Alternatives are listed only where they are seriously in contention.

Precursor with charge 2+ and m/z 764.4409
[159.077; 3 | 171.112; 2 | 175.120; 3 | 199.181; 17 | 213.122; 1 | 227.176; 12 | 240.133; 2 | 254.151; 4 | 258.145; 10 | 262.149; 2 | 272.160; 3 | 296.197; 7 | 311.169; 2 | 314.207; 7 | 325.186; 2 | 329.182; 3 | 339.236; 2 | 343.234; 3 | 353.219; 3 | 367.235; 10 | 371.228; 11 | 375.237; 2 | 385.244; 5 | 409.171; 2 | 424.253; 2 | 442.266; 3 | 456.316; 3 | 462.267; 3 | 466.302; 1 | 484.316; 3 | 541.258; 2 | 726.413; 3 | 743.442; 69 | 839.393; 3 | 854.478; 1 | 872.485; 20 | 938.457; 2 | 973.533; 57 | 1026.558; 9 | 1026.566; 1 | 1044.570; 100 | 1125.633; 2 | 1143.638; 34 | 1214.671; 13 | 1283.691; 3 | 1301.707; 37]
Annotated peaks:
175.120 → y1 +R
262.149 → y2 +S
375.237 → y3 +L
462.267 → y4 +S
743.442 → y7 +PAL
872.485 → y8 +E
973.533 → y9 +T
1044.570 → y10 +A
1143.638 → y11 +V
1214.671 → y12 +A
1301.707 → y13 +S
227.176 → b2 +LL
314.207 → b3 +S
385.244 → b4 +A
484.316 → b5 +V
726.413 → y7-NH3
854.478 → y8-H2O
1026.558 → y10-H2O
1125.633 → y11-H2O
1283.691 → y13-H2O
296.197 → b3-H2O
367.235 → b4-H2O
466.302 → b5-H2O
199.181 → a2
456.316 → a5
159.077 → int SA
171.112 → int AV
240.133 → int SAV-H2O
254.151 → int LSA-H2O
258.145 → int SAV
272.160 → int LSA
329.182 → int SAVA
371.228 → int LSAV
Matches: {"LLSAVATEPALSLSR": "high"}
Mods: none
Molecular formula: C67H118N18O22
Precursor mass error: +0.3 ppm
Intensity explained: 94%
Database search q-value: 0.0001
Protein: GTPase-activating protein (LOC113492784, A0A7E5VDD8)
Location: 201-215
Observed mass: 1526.867 Da
Stretches of unproven order: P9-L11

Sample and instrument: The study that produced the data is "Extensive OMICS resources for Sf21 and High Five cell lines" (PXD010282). Organisms in this study: Spodoptera frugiperda and Trichoplusia ni. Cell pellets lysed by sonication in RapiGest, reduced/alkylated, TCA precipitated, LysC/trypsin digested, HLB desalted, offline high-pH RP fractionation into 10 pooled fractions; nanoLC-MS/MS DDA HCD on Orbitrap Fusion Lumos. Recorded for this sample: strain: High Five; material: cells; extract: tryptic peptides, high pH reversed-phase prefractionated; method: MaxQuant Andromeda peak list, HCD FTMS. Digest: trypsin. Peaks come from MaxQuant's processed lists, in which most multiply charged fragments are given as 1+.